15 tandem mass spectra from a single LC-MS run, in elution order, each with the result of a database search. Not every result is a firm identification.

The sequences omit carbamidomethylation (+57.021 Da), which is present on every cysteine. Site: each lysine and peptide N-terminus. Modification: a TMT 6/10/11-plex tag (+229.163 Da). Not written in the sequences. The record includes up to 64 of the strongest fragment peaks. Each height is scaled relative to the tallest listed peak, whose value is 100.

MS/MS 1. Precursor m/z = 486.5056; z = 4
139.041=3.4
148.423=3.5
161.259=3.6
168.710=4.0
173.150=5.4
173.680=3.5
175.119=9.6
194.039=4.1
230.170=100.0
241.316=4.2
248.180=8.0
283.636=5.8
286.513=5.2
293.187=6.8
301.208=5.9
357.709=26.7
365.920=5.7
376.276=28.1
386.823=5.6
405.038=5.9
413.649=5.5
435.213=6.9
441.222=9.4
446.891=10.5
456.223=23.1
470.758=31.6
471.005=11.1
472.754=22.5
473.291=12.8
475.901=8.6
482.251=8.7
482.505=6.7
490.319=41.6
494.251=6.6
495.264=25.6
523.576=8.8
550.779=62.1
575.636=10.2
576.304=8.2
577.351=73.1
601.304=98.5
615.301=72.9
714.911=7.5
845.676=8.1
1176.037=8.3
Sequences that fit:
#1 AQREEEQEHSNK - 0.99
Fragment annotation: y1 376.276; y2 490.319; y3 577.351; b1 301.208; b3++ 293.187; b4++ 357.709; b7++ 550.779; b8++ 615.301; b9+++ 456.223; y2-NH3 473.291; precursor-NH3++++ 482.251; intact tag 230.170; precursor-NH3++++ 13C 482.505

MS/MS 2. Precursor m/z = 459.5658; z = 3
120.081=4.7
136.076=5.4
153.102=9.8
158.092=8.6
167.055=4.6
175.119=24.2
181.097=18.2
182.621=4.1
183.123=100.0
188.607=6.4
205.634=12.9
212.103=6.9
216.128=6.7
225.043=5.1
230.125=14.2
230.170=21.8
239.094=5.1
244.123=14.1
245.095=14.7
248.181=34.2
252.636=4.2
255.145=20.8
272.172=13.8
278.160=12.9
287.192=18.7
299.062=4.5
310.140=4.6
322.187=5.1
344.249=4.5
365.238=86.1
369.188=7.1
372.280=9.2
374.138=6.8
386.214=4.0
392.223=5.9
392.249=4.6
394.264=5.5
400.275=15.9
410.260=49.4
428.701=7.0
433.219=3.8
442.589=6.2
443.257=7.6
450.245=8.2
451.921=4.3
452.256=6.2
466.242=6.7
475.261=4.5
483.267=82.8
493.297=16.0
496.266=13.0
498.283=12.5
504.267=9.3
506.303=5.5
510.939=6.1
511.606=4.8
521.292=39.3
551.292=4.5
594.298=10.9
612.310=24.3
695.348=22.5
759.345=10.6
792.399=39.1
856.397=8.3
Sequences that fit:
#1 YQPM[Oxidation]EPNPR - 0.99
Fragment annotation: y1 175.119; y2 272.172; y3 386.214; y4 483.267; y5 612.310; y6 759.345; y7 856.397; y7++ 428.701; b2 521.292; y1-NH3 158.092; y2-NH3 255.145; y3-NH3 369.188; y4-NH3 466.242; y5-H2O 594.298; y6-CH4SO 695.348; y7-CH4SO 792.399; b2-NH3 504.267; a1 365.238; a2 493.297; internal PM[Oxidation]E 374.138; immonium Y 136.076; intact tag 230.170

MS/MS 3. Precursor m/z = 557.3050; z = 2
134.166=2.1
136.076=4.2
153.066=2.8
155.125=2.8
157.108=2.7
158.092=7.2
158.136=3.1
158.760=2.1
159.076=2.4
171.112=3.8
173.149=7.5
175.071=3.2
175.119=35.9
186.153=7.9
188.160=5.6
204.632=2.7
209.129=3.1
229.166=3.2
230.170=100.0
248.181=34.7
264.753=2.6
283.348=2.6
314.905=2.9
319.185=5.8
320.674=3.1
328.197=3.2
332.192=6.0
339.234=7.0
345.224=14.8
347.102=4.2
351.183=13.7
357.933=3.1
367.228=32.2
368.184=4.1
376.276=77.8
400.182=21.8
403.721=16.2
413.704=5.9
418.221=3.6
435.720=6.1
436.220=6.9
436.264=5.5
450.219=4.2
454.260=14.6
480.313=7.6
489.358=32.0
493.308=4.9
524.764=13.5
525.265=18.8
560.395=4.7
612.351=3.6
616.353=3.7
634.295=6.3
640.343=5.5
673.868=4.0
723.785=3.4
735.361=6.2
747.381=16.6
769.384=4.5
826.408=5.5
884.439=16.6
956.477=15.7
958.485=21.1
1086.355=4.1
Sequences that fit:
#1 HICEGLR - 0.99
Fragment annotation: y1 175.119; y3 345.224; y5 634.295; y6 747.381; b1 367.228; b2 480.313; b3 640.343; b4 769.384; b5 826.408; b5++ 413.704; y1-H2O 157.108; y1-NH3 158.092; y3-NH3 328.197; a1 339.234; a3 612.351; internal CEG 347.102; intact tag 230.170

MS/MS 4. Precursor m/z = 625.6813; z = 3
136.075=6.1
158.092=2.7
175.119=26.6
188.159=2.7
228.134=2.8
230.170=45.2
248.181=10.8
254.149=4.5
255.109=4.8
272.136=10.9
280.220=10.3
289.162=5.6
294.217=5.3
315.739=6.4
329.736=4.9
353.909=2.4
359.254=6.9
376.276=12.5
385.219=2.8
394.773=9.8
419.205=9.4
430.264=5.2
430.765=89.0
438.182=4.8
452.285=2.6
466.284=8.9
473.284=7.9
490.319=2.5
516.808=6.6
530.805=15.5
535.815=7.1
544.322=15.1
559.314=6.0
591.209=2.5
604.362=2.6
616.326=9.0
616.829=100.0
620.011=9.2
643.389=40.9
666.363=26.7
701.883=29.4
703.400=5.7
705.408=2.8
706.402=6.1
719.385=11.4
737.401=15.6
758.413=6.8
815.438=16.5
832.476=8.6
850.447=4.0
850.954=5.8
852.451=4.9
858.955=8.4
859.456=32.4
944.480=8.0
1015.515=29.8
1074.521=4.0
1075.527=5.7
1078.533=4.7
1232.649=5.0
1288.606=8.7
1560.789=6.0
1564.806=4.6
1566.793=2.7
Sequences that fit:
#1 KASDAEGDVAALNR - 0.99
Fragment annotation: y1 175.119; y2 289.162; y4 473.284; y5 544.322; y6 643.389; y7 758.413; y8 815.438; y9 944.480; y10 1015.515; y13 1288.606; b1++ 294.217; b2++ 329.736; b4++ 430.765; b5++ 466.284; b6++ 530.805; b7++ 559.314; b8 1232.649; b8++ 616.829; b9++ 666.363; b10++ 701.883; b11++ 737.401; y1-NH3 158.092; y2-NH3 272.136; y3-NH3 385.219; precursor-NH3+++ 620.011; internal LN 228.134; intact tag 230.170

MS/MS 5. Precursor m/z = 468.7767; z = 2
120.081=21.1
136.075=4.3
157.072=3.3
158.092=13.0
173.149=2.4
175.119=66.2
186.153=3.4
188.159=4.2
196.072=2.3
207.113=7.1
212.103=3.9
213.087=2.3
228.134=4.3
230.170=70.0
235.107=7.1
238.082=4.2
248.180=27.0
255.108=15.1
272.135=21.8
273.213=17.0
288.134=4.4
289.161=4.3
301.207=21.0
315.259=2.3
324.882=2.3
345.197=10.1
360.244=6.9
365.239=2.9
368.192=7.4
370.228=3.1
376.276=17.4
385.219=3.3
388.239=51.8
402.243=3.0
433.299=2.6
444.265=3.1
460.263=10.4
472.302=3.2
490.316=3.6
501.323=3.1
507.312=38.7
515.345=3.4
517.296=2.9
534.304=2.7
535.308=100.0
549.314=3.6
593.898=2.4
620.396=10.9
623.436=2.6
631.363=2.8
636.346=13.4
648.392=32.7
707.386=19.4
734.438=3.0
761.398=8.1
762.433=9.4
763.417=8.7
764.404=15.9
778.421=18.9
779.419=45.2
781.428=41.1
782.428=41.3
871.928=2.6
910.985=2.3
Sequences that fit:
#1 ASFLGGR - 0.98
Fragment annotation: y1 175.119; y3 289.161; y4 402.243; y5 549.314; y6 636.346; b1 301.207; b2 388.239; b3 535.308; b4 648.392; b6 762.433; y1-NH3 158.092; y3-NH3 272.135; y4-NH3 385.219; b2-H2O 370.228; b3-H2O 517.296; a1 273.213; a2 360.244; a3 507.312; a4 620.396; a6 734.438; precursor-NH3++ 460.263; internal SF-CO 207.113; internal LGG 228.134; internal SF 235.107; immonium F 120.081; intact tag 230.170

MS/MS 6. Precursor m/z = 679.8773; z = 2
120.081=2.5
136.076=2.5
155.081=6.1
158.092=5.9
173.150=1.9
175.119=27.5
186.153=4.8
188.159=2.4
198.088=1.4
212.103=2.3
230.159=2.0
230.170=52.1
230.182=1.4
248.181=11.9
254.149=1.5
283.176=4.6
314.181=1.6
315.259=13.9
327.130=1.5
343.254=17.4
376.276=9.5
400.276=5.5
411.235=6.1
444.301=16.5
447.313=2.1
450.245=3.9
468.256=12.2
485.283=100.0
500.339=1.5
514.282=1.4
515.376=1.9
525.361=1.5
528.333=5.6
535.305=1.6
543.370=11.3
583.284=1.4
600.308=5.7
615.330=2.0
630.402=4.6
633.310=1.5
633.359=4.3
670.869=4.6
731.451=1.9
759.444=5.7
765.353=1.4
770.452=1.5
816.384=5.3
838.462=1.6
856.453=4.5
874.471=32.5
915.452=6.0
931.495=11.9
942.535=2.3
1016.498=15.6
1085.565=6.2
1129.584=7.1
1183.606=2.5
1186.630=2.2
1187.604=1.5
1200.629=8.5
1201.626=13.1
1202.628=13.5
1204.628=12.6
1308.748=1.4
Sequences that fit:
#1 LTVSEDGPGVR - 0.99
Fragment annotation: y1 175.119; y5 485.283; y6 600.308; y8 816.384; y9 915.452; y10 1016.498; b1 343.254; b2 444.301; b3 543.370; b4 630.402; b5 759.444; b6 874.471; b7 931.495; b9 1085.565; y1-NH3 158.092; y3-NH3 314.181; y4-NH3 411.235; y5-NH3 468.256; y6-NH3 583.284; b3-H2O 525.361; b6-H2O 856.453; a1 315.259; a3 515.376; a5 731.451; precursor-H2O++ 670.869; internal GP 155.081; internal GPG 212.103; internal PGV 254.149; internal DGPG 327.130; intact tag 230.170

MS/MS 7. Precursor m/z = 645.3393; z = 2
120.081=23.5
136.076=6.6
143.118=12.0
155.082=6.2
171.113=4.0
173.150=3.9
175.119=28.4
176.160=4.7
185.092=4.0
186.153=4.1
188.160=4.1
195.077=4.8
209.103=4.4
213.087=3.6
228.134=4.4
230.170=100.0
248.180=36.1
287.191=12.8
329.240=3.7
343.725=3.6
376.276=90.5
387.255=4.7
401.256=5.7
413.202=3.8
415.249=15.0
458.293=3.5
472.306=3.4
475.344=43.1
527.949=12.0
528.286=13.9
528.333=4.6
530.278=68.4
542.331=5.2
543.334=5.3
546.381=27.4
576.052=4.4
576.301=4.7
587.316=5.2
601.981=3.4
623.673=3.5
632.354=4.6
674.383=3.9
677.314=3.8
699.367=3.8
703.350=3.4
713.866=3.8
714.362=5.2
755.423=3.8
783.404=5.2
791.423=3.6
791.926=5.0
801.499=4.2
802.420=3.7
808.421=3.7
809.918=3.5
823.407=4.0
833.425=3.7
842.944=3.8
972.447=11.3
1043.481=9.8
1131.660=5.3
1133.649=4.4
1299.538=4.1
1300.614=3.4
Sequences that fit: no confident match

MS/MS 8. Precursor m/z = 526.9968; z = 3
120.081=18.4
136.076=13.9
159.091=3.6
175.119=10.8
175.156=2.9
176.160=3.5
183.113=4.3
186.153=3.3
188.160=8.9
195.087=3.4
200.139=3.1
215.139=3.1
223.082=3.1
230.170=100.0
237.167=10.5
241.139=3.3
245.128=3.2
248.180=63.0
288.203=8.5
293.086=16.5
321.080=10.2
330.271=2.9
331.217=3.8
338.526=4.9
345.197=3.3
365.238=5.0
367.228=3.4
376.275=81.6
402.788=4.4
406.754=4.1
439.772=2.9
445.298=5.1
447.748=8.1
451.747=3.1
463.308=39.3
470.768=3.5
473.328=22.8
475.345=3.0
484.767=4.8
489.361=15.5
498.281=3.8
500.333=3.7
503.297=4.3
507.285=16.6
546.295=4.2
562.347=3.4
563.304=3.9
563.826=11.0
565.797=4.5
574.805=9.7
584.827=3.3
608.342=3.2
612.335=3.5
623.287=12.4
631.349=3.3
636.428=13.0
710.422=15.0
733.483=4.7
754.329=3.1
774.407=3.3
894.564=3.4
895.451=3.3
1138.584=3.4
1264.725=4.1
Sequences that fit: no confident match

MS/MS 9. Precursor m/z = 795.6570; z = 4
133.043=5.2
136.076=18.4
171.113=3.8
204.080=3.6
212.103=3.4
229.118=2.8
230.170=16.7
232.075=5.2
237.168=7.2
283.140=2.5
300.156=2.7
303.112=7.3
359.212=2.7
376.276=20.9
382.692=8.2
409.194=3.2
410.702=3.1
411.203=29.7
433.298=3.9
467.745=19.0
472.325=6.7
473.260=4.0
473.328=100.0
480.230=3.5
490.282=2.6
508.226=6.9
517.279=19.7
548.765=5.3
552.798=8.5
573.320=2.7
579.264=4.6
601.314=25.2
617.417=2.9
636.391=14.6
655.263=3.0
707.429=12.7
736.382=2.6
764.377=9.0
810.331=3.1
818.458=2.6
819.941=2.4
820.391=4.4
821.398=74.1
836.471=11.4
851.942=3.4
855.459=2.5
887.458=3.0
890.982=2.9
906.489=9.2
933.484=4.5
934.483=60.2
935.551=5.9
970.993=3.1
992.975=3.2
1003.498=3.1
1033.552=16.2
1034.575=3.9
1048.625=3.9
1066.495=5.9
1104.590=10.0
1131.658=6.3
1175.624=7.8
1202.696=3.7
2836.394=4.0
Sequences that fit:
#1 EGGQYGLVAACAAGGQGHAM[Oxidation]IVEAYPK - 0.99
Fragment annotation: y1 376.276; y2 473.328; y2++ 237.168; y3 636.391; y4 707.429; y5 836.471; y7 1048.625; y14++ 851.942; y15++ 887.458; b1 359.212; b3 473.260; b4 601.314; b5 764.377; b6 821.398; b7 934.483; b8 1033.552; b9 1104.590; b10 1175.624; b19++ 992.975; b20++ 1066.495; y5-H2O 818.458; y8-CH4SO 1131.658; y9-CH4SO 1202.696; y14-CH4SO++ 819.941; y15-CH4SO++ 855.459; a4 573.320; a5 736.382; a7 906.489; internal GL 171.113; internal AC-CO 204.080; internal VE 229.118; internal AC 232.075; internal VEA 300.156; internal AAC 303.112; immonium C(cam) 133.043; immonium Y 136.076; intact tag 230.170

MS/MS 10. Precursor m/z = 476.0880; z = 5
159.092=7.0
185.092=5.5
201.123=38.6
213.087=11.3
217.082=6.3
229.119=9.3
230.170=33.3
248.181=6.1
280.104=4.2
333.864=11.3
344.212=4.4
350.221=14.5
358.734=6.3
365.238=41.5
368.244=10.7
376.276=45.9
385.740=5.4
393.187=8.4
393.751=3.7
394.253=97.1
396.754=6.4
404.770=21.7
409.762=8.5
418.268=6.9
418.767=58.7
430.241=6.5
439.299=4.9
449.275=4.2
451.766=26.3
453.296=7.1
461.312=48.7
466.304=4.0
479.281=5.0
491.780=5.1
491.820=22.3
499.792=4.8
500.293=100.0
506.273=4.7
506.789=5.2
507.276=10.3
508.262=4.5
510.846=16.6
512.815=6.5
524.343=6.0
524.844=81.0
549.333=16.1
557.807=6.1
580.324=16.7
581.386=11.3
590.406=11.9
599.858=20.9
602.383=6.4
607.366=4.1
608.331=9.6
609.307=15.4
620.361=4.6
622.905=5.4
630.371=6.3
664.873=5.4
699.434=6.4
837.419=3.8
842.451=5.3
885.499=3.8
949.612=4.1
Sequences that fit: not identified

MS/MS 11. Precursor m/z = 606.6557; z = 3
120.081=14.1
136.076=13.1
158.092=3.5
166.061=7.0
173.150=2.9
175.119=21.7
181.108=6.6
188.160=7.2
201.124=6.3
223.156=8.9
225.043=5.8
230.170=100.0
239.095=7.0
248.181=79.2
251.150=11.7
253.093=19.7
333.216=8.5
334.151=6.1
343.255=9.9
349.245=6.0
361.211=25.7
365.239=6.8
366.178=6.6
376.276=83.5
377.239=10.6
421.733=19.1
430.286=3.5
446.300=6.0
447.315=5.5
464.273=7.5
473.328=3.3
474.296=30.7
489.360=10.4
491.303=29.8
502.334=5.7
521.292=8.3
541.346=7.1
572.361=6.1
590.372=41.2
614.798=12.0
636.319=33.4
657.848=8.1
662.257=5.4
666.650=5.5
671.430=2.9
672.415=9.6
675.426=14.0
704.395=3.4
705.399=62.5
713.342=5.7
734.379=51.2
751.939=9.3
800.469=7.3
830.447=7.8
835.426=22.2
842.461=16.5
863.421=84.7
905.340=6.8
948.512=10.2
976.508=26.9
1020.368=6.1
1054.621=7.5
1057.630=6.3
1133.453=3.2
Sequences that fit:
#1 MIMEELHDVDK - 0.99
Fragment annotation: y1 376.276; y2 491.303; y3 590.372; y4 705.399; y5 842.461; y5++ 421.733; b1 361.211; b2 474.296; b4 734.379; b5 863.421; b6 976.508; b8++ 614.798; y3-H2O 572.361; a1 333.216; a2 446.300; a5 835.426; a6 948.512; internal LH-CO 223.156; internal LH 251.150; internal HD 253.093; internal LHD 366.178; intact tag 230.170

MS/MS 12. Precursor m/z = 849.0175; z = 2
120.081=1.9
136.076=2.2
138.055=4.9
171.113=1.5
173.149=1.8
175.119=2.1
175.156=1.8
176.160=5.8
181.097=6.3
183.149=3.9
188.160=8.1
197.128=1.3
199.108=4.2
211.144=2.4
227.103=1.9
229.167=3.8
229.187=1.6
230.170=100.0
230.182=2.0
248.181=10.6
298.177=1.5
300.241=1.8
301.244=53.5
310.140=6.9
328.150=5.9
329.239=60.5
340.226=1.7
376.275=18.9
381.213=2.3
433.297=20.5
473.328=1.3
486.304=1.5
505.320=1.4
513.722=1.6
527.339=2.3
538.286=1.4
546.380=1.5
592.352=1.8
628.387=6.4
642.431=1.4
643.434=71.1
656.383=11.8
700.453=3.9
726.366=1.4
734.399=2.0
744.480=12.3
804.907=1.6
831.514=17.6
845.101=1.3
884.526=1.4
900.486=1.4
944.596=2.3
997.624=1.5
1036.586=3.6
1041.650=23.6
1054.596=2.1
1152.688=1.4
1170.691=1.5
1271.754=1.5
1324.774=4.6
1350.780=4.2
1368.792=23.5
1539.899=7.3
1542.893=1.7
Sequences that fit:
#1 VPTEPLSTPLGK - 0.99
Fragment annotation: y1 376.275; y2 433.297; y3 546.380; y4 643.434; y5 744.480; y6 831.514; y7 944.596; y8 1041.650; y9 1170.691; y11 1368.792; b1 329.239; b3 527.339; b4 656.383; b8 1054.596; y9-H2O 1152.688; y11-H2O 1350.780; b8-H2O 1036.586; a1 301.244; a4 628.387; internal LG 171.113; internal PT-H2O 181.097; internal PL-CO 183.149; internal PT 199.108; internal PL 211.144; internal EP 227.103; internal PLS 298.177; internal PTE-H2O 310.140; internal PTE 328.150; internal PTEPL 538.286; intact tag 230.170

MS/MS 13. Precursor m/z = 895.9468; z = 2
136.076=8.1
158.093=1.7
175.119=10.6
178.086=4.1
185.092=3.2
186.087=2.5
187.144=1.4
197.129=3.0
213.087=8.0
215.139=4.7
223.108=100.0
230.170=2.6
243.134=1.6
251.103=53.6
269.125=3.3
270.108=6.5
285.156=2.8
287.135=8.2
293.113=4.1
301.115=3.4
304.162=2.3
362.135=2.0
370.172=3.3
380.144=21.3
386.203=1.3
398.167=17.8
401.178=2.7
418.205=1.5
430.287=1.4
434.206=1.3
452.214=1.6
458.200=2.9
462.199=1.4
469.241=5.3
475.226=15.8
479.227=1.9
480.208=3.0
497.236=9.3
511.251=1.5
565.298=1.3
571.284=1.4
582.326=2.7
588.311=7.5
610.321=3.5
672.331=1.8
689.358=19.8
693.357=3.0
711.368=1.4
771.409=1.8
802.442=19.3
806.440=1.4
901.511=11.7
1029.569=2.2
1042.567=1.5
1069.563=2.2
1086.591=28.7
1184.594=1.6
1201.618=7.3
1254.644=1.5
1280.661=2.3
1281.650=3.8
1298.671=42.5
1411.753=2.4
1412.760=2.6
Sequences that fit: none found

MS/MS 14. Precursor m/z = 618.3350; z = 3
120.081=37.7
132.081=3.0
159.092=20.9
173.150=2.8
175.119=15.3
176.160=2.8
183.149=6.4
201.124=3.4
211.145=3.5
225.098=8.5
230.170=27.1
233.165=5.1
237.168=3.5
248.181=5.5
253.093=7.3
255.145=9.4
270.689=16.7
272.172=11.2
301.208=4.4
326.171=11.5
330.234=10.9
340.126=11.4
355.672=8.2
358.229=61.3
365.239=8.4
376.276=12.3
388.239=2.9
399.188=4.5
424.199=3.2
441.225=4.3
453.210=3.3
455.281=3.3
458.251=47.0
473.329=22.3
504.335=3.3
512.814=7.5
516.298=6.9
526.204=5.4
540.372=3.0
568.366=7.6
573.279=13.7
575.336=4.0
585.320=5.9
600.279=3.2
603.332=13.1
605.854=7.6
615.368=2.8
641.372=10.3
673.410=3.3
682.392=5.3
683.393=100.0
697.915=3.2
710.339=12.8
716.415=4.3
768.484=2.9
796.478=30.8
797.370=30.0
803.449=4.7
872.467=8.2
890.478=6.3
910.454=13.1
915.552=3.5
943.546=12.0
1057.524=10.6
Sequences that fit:
#1 QPIDIFLSHDWPR - 0.99
Fragment annotation: y1 175.119; y2 272.172; y3 458.251; y4 573.279; y5 710.339; y5++ 355.672; y6 797.370; y6++ 399.188; y7 910.454; y8 1057.524; b1 358.229; b2 455.281; b3 568.366; b4 683.393; b5 796.478; b6 943.546; y2-NH3 255.145; y3-NH3 441.225; a1 330.234; a3 540.372; a5 768.484; a6 915.552; internal PI-CO 183.149; internal LS 201.124; internal PI 211.145; internal SH 225.098; internal HD 253.093; internal PID 326.171; internal SHD 340.126; internal LSHD 453.210; internal SHDW 526.204; immonium F 120.081; immonium W 159.092; intact tag 230.170

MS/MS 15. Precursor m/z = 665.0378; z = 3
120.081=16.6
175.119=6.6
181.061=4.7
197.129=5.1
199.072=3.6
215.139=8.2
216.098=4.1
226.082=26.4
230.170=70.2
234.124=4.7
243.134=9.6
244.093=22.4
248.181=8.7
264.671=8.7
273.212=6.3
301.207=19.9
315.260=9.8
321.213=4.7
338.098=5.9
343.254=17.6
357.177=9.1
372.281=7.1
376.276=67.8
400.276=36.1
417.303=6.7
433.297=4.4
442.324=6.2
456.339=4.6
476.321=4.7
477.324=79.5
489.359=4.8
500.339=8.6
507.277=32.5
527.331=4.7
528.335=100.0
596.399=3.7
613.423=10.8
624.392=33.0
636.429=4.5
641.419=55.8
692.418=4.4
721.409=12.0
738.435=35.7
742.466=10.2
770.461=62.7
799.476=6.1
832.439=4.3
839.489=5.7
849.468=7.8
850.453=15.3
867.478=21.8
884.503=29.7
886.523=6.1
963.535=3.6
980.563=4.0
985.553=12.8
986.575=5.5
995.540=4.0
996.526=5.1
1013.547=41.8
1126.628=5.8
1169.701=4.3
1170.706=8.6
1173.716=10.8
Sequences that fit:
#1 AVQLENELENFTK - 0.99
Fragment annotation: y1 376.276; y2 477.324; y3 624.392; y4 738.435; y5 867.478; y6 980.563; b1 301.207; b2 400.276; b3 528.335; b4 641.419; b5 770.461; b6 884.503; b7 1013.547; b8 1126.628; y4-NH3 721.409; y5-H2O 849.468; y5-NH3 850.453; y6-NH3 963.535; b7-H2O 995.540; b7-NH3 996.526; a1 273.212; a2 372.281; a3 500.339; a4 613.423; a5 742.466; a7 985.553; internal LE-CO 215.139; internal EN-CO 216.098; internal EN-H2O 226.082; internal LE 243.134; internal EN 244.093; internal LEN 357.177; immonium F 120.081; intact tag 230.170
Probably co-isolated: LVSYFIK [z=2] - b2 442.324; y2 489.359; y3 636.429; b4 692.418; b5 839.489; y5 886.523

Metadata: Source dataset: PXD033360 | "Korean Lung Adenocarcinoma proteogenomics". The biological source of the sample is Homo sapiens. Conditions of this sample: material: lung tissue; clinical group: never-smoker lung adenocarcinoma without EGFR or ALK alteration; extract: tryptic peptides, high-pH reversed-phase fraction, global proteome; fraction: 10. enzyme=trypsin. Setup: Q Exactive, HCD.